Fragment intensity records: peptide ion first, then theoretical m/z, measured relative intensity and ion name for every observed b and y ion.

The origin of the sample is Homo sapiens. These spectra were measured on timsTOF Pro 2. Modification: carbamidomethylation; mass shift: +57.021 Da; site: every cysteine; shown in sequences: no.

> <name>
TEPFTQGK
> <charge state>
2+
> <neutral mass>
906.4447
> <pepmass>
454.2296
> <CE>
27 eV
[580.309,100] <y5+>
[677.362,68] <y6+>
[433.241,51] <y4+>
[204.134,32] <y2+>
[332.193,16] <y3+>
[231.098,5] <b2+>

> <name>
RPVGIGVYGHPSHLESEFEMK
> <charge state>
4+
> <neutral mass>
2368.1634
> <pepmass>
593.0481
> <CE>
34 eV
[580.357,100] <b6+>
[262.171,76] <b5++>
[518.788,65] <b10++>
[410.251,57] <b4+>
[770.339,56] <y6+>
[679.360,38] <b13++>
[278.153,33] <y2+>
[908.460,31] <b17++>
[679.425,31] <b7+>
[899.510,30] <b9+>
[800.423,29] <b15++>
[1333.609,26] <y11+>
[575.266,25] <y9++>
[554.264,24] <y4+>
[667.308,24] <y11++>
[735.838,24] <y12++>
[618.782,24] <y10++>
[523.335,17] <b5+>
[567.314,17] <b11++>
[842.488,16] <b8+>
[923.925,15] <y16++>
[845.880,14] <y14++>
[254.161,9] <b2+>
[610.830,8] <b12++>
[407.196,8] <y3+>
[683.307,8] <y5+>
[1012.466,7] <y8+>
[353.230,7] <b3+>
[899.382,7] <y7+>
[1036.569,7] <b10+>
[1220.653,7] <b12+>

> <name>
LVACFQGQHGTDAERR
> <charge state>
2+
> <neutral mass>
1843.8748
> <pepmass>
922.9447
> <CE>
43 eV
[719.354,100] <b6+>
[531.300,90] <y4+>
[331.220,77] <y2+>
[1632.730,72] <y14+>
[1314.590,38] <b12+>
[460.263,17] <y3+>

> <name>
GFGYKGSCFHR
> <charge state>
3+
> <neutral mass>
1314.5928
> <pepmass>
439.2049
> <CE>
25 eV
[763.330,100] <y6+>
[446.216,86] <y7++>
[556.259,37] <y9++>
[459.246,26] <y3+>
[891.425,25] <y7+>
[312.178,24] <y2+>
[382.169,18] <y6++>
[527.748,16] <y8++>
[425.182,16] <b4+>
[619.277,14] <y4+>
[429.184,14] <b8++>
[629.793,14] <y10++>
[706.309,13] <y5+>
[310.142,12] <y4++>
[353.658,12] <y5++>
[262.119,10] <b3+>
[502.718,7] <b9++>
[553.277,6] <b5+>
[857.361,2] <b8+>

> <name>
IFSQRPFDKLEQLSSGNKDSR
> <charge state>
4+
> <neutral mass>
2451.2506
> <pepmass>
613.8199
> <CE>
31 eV
[731.386,100] <y13++>
[850.401,78] <y8+>
[262.151,65] <y2+>
[991.500,41] <b8+>
[505.273,37] <y4+>
[1091.544,32] <y10+>
[763.369,18] <y7+>
[1220.587,18] <y11+>

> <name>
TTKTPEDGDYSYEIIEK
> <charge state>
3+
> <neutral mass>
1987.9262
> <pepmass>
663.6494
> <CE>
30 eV
[522.766,100] <y8++>
[881.461,84] <y7+>
[945.416,80] <b9+>
[502.324,75] <y4+>
[794.429,46] <y6+>
[829.875,44] <y14++>
[276.155,42] <y2+>
[387.187,42] <b7++>
[1159.552,40] <y9+>
[631.366,37] <y5+>
[1195.511,35] <b11+>
[389.239,33] <y3+>
[1044.525,33] <y8+>
[397.718,33] <y6++>
[331.198,32] <b3+>
[473.212,30] <b9++>
[744.312,29] <b13++>
[441.234,28] <y7++>
[415.698,25] <b8++>
[773.368,25] <b7+>
[658.341,23] <b6+>
[779.351,19] <y13++>
[554.743,17] <b10++>
[1216.573,17] <y10+>
[529.298,16] <b5+>
[598.259,15] <b11++>
[830.389,15] <b8+>
[1658.743,13] <y14+>
[432.245,11] <b4+>
[893.923,7] <y15++>
[1108.479,6] <b10+>
[1331.600,6] <y11+>
[1487.617,6] <b13+>
[1358.575,6] <b12+>

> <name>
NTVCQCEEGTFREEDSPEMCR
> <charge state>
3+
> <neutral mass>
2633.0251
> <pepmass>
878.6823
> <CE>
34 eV
[971.881,100] <b16++>
[315.166,91] <b3+>
[807.338,84] <y13++>
[778.827,78] <y12++>
[779.317,62] <y6+>
[1150.449,61] <b19++>
[1160.440,57] <y18++>
[1209.974,56] <y19++>
[1016.396,55] <y16++>
[728.303,53] <y11++>
[894.344,52] <y7+>
[936.380,51] <y15++>
[1021.371,51] <b8+>
[1080.425,51] <y17++>
[871.859,48] <y14++>
[1152.430,47] <y9+>
[346.646,45] <y5++>
[603.255,28] <b5+>
[692.285,27] <y5+>
[475.197,15] <b4+>
[892.329,14] <b7+>
[763.286,11] <b6+>

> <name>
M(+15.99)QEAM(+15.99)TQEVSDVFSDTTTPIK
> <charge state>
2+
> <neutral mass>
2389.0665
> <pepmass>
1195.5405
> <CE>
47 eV
[1310.647,100] <y12+>
[1409.716,89] <y13+>
[981.365,71] <b8+>
[357.250,68] <y3+>
[1167.466,68] <b10+>
[852.323,55] <b7+>
[623.216,52] <b5+>
[458.297,41] <y4+>
[862.452,36] <y8+>
[1108.589,21] <y10+>
[476.181,20] <b4+>
[1538.758,17] <y14+>
[724.264,15] <b6+>
[1080.434,15] <b9+>
[1381.561,15] <b12+>

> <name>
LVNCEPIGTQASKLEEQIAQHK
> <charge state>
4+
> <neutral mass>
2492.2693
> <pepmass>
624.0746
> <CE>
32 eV
[713.329,100] <b6+>
[427.230,81] <y7++>
[805.928,78] <y14++>
[483.267,75] <y4+>
[826.413,73] <b7+>
[655.857,71] <y11++>
[755.405,49] <y13++>
[890.981,44] <y16++>
[939.508,44] <y17++>
[834.439,43] <y15++>
[412.230,41] <y3+>
[853.453,39] <y7+>
[724.410,35] <y6+>
[1183.578,35] <b11+>
[982.495,32] <y8+>
[596.352,28] <y5+>
[691.375,26] <y12++>
[1310.706,25] <y11+>
[1381.743,25] <y12+>
[616.276,21] <b5+>
[1095.579,12] <y9+>
[1509.802,11] <y13+>
[327.203,10] <b3+>
[487.233,10] <b4+>
[612.341,10] <y10++>

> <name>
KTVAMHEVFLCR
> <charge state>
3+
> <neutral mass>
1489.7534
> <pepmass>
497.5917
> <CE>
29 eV
[480.740,100] <y7++>
[595.302,97] <y4+>
[694.370,80] <y5+>
[823.413,71] <y6+>
[581.778,57] <y9++>
[668.355,57] <b6+>
[960.472,56] <y7+>
[658.828,42] <b11++>
[631.313,30] <y10++>
[335.150,26] <y2+>
[399.202,26] <b7++>
[681.836,24] <y11++>
[531.296,22] <b5+>